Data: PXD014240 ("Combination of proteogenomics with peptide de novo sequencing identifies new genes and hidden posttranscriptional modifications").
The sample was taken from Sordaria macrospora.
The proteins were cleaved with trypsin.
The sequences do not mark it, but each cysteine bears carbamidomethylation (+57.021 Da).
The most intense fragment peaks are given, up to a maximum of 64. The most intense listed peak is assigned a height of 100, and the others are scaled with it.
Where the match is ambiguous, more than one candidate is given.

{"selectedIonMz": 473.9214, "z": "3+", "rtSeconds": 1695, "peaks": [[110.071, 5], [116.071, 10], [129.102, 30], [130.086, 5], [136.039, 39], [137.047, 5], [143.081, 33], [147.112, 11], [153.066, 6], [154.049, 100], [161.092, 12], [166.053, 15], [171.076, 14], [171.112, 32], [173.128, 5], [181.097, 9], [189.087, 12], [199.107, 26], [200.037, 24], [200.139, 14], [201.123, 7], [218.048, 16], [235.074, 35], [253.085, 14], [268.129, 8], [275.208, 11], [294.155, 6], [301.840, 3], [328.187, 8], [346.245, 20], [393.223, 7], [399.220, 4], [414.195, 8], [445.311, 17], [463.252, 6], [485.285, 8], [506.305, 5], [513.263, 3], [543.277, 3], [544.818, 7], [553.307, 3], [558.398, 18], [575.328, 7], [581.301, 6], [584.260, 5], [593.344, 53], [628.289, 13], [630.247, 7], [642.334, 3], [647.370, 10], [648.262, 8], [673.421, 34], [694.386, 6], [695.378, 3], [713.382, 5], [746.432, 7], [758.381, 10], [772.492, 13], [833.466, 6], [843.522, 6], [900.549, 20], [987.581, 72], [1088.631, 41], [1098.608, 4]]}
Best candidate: SM[+15.9949]PTSGAVDLVAKK
Probability correct: 99%
Also possible: none found
Theoretical neutral mass: 1418.7439 Da
Explained intensity: 48%
Protein match: Phosphoglucomutase (SMACR_04221, A0A8S8ZTC5)
Species: Sordaria macrospora
Neutral mass: 1418.742 Da
Interpreted peaks: 129.10 = y1-H2O | 130.09 = y1-NH3 | 147.11 = y1 | 171.08 = b2-CH4SO | 235.07 = b2 | 268.13 = b3-CH4SO | 275.21 = y2 | 328.19 = internal-VDL | 346.25 = y3 | 399.22 = internal-AVDL | 414.20 = internal-PTSGA | 445.31 = y4 | 485.29 = y10-H2O^2 | 513.26 = internal-PTSGAV | 544.82 = y11^2 | 558.40 = y5 | 593.34 = y12^2 | 630.25 = b7-H2O | 648.26 = b7 | 673.42 = y6 | 772.49 = y7 | 843.52 = y8 | 900.55 = y9 | 987.58 = y10 | 1088.63 = y11